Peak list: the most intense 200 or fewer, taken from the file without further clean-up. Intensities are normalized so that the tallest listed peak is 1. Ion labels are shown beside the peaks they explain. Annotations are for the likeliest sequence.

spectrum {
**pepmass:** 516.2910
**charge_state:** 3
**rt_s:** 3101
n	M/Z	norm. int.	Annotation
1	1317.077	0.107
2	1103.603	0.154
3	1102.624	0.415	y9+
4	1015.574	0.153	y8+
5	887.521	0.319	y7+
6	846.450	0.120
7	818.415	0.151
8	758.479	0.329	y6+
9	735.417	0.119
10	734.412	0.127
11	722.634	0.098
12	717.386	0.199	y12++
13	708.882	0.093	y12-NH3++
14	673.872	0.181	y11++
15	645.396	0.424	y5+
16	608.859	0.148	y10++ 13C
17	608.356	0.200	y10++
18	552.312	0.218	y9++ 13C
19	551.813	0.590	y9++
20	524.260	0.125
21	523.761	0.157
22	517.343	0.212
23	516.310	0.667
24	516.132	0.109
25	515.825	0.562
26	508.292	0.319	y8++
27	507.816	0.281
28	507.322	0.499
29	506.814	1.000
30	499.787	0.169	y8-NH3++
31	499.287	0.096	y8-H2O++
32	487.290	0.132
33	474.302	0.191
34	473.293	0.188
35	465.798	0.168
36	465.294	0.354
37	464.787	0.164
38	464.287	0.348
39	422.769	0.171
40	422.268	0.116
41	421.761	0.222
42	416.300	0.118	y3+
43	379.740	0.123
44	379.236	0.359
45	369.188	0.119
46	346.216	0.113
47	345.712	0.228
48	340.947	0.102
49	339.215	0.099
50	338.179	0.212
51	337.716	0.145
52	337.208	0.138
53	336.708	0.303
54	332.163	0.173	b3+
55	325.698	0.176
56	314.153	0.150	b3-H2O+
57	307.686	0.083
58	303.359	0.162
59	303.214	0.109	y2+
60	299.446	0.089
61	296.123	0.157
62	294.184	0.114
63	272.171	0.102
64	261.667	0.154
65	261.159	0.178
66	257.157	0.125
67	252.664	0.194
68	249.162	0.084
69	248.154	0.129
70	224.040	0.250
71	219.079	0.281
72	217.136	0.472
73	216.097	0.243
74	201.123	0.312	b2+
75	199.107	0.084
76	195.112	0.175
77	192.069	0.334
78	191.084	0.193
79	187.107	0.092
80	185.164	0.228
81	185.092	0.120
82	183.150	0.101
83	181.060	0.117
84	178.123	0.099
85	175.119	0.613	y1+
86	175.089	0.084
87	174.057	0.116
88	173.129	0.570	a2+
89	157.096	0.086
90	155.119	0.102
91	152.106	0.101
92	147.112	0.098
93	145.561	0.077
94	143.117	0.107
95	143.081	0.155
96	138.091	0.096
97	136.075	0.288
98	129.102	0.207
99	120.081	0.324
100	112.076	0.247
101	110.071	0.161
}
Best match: LSMLSQEIQTLKR
Confidence in the match: confident
Competing matches: -
Modifications: none; Chemical formula: C66H119N19O21S; Calculated monoisotopic mass: 1545.8549 Da; Protein: Fasciculation and elongation protein zeta-2 (Fez2, Q6TYB5); Residues: 186-198; Protein's organism: Mus musculus; Order taken from the database: Q9-T10

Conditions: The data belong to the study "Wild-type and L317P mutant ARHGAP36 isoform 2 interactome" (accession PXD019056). Biological source: Mus musculus. Protease: trypsin.